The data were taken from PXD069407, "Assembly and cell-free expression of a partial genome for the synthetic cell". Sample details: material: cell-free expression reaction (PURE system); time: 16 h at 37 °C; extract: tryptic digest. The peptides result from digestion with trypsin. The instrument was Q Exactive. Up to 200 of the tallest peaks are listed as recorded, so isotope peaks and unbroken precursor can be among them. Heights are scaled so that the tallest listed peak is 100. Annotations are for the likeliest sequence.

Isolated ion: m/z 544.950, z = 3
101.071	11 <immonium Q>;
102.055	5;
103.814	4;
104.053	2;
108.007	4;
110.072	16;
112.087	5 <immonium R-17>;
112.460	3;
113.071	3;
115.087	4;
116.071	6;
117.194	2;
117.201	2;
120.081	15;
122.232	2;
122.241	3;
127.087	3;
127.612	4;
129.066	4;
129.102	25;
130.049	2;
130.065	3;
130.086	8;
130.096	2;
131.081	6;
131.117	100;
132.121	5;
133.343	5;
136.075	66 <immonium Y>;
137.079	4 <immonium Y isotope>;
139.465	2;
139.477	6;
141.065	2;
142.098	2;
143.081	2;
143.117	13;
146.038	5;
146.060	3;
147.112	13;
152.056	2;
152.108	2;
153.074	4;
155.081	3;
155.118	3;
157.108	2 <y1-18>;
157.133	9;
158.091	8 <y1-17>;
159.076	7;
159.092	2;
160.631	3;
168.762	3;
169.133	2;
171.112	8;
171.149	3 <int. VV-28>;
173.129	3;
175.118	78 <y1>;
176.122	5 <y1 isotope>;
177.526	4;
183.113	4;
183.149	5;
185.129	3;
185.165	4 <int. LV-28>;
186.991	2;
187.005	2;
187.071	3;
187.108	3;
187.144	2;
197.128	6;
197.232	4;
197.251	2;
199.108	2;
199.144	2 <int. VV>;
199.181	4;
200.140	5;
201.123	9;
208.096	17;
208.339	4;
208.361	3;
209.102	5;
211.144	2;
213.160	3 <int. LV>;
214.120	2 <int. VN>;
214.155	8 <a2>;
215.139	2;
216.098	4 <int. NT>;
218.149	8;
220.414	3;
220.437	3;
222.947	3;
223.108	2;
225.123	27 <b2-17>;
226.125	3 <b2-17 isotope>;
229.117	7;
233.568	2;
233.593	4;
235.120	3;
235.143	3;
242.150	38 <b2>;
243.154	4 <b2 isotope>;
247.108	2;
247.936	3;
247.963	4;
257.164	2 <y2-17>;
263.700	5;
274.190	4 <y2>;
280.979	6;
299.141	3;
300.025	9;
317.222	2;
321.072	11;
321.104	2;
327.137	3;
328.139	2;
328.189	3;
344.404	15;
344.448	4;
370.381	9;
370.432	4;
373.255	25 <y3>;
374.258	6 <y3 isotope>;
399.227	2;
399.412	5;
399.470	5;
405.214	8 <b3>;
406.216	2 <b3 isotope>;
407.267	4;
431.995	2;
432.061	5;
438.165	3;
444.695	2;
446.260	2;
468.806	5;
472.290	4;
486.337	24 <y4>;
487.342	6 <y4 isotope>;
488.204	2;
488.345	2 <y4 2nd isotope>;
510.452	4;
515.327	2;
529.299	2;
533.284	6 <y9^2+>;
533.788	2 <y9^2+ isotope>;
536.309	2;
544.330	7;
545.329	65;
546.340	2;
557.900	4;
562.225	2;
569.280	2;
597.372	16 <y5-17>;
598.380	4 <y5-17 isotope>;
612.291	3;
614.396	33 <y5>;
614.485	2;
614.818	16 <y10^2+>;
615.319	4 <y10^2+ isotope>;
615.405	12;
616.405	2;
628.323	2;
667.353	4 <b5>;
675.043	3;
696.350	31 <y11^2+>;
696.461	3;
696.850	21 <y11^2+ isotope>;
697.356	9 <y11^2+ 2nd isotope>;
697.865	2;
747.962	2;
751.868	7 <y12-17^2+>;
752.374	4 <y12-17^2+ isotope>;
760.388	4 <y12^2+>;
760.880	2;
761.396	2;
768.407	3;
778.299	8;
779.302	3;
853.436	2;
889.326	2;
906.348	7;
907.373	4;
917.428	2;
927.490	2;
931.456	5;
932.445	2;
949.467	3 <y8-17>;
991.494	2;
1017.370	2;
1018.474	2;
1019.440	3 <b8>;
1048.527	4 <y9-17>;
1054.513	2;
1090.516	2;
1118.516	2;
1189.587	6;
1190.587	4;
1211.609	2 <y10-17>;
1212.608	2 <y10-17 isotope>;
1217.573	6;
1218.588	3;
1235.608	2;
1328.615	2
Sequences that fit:
1. LQYYVNTDQLVVR with a sodium ion in place of a proton (+21.982 Da); the site is not settled (fairly confident)
Observed mass: 1631.828 Da